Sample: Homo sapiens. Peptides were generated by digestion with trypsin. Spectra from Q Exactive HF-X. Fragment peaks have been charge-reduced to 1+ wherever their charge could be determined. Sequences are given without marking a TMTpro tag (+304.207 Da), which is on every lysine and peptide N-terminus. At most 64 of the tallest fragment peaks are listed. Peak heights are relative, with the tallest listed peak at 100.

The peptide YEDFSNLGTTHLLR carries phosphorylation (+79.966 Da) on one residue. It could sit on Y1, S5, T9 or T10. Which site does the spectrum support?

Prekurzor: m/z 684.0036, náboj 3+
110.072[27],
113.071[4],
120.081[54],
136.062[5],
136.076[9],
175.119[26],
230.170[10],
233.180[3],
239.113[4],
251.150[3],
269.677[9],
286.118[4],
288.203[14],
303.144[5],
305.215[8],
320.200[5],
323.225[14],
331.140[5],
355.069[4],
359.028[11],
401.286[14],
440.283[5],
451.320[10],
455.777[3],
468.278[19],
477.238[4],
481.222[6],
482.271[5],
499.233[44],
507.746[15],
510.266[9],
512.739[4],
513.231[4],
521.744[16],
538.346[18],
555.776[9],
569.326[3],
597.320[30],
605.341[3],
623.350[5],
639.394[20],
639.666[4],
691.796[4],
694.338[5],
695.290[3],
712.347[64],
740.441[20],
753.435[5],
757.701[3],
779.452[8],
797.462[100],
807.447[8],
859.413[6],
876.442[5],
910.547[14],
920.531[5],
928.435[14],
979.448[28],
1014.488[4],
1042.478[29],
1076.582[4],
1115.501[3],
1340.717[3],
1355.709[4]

site: S5 | peptide: YEDFS(ph)NLGTTHLLR. Looking at b1 at 468.278, b2 at 597.320 and b3 at 712.347, the match is with S5, not with Y1. A modification at S5 accounts for y6 at 740.441, y7 at 797.462 and y8 at 910.547, whereas one at T9 does not. A modification at S5 accounts for y5 at 639.394, y6 at 740.441 and y7 at 797.462, whereas one at T10 does not.

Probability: 99%
Labelled peaks: immonium H 110.072; immonium F 120.081; immonium Y 136.076; y1 175.119; TH internal 239.113; HL internal 251.150; y4^2 269.677; y2 288.203; tag ion 305.215; y5^2 320.200; y3 401.286; a1 440.283; y8^2 455.777; b1 468.278; y4 538.346; a2 569.326; b2 597.320; y5 639.394; b3-H2O 694.338; b3 712.347; y6 740.441; y7-H2O 779.452; y7 797.462; b4 859.413; y8 910.547; b5-H3PO4 928.435; b6-H3PO4 1042.478; y12-H3PO4 1355.709